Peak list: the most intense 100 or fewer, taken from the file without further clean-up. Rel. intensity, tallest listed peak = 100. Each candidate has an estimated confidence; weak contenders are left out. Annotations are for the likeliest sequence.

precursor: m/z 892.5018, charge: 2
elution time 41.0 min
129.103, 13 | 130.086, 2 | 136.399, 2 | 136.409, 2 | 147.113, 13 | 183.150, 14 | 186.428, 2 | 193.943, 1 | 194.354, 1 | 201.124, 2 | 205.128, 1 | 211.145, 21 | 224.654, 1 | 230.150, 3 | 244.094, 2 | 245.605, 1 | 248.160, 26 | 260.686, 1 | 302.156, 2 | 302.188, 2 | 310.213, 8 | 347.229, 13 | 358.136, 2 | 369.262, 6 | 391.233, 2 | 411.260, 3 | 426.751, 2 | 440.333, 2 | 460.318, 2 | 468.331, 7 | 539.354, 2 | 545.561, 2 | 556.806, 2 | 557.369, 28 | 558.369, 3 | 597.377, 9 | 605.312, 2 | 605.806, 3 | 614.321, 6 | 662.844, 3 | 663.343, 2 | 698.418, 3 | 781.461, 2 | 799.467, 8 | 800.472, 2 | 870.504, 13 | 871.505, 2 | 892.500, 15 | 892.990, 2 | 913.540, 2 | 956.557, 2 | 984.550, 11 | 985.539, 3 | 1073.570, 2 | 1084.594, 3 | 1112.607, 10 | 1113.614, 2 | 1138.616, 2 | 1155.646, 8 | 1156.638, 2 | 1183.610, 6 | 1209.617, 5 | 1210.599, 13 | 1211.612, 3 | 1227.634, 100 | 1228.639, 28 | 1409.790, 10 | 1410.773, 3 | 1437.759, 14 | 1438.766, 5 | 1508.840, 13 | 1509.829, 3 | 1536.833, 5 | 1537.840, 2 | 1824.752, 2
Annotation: 147.113 y1+, 248.160 y2+, 347.229 y3+, 460.318 y4+, 557.369 y5+, 985.539 y9+, 369.262 b3+, 468.331 b4+, 597.377 b5+, 698.418 b6+, 799.467 b7+, 870.504 b8+, 984.550 b9+, 1112.607 b10+, 556.806 b10++, 1227.634 b11+, 614.321 b11++, 662.844 b12++, 1437.759 b13+, 1536.833 b14+, 129.103 y1-H2O+, 130.086 y1-NH3+, 230.150 y2-H2O+, 539.354 y5-H2O+, 781.461 b7-H2O+, 426.751 b8-H2O++, 1209.617 b11-H2O+, 1210.599 b11-NH3+, 605.312 b11-H2O++, 605.806 b11-NH3++, 440.333 a4+, 956.557 a9+, 1508.840 a14+, 892.500 parent++, 183.150 PL-CO internal, 201.124 VT internal, 211.145 PL internal, 244.094 QD internal, 310.213 PLV internal, 358.136 NQD internal, 411.260 PLVT internal, 558.369 y5+ isotope, 663.343 b12++ isotope, 800.472 b7+ isotope, 871.505 b8+ isotope, 1113.614 b10+ isotope, 1211.612 b11-NH3+ isotope, 1228.639 b11+ isotope, 1438.766 b13+ isotope, 1537.840 b14+ isotope
Suggested sequence: RLVVETTANQDPLVTK, high
PTMs: none
Calculated monoisotopic mass: 1782.9840 Da
Mass error: +2.8 ppm
Share of listed intensity explained: 88%
Bond coverage: 13 of 15
Residues the ladder does not order: R1-V3

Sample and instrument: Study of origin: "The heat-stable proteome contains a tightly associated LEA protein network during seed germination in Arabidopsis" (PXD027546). Source species: Arabidopsis thaliana. Sample details: strain: Col-0; genotype: wild type; extract: heat-stable protein fraction. The proteins were cleaved with trypsin. The mass spectrometer used was Q Exactive HF, with HCD as the fragmentation method.